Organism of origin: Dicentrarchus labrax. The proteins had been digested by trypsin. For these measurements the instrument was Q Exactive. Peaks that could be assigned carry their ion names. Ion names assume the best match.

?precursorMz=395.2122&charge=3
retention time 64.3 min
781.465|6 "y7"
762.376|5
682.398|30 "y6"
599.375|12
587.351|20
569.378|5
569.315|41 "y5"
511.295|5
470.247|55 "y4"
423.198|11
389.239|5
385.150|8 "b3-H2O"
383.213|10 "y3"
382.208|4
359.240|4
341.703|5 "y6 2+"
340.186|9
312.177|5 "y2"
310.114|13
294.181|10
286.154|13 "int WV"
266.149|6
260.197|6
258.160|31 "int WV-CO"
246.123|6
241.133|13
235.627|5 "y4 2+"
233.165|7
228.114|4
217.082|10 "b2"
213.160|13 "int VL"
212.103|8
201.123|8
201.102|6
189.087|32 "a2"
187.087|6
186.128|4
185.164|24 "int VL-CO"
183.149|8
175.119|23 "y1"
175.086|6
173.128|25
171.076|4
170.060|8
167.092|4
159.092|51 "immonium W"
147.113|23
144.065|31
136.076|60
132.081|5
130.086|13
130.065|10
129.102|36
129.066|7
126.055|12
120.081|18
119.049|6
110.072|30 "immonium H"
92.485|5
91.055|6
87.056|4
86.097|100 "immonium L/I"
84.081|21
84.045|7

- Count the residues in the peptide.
  Its length is 10 residues.

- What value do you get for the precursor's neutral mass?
  1182.615 Da, found by subtracting 1.00728 from the m/z and multiplying the difference by 3.

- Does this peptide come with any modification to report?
  None to report.

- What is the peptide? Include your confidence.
  DTWVLVSAHR (prob. 0.99)

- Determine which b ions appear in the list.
  b2.

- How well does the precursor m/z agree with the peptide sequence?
  The expected m/z is 395.2121, making the error +0.2 ppm.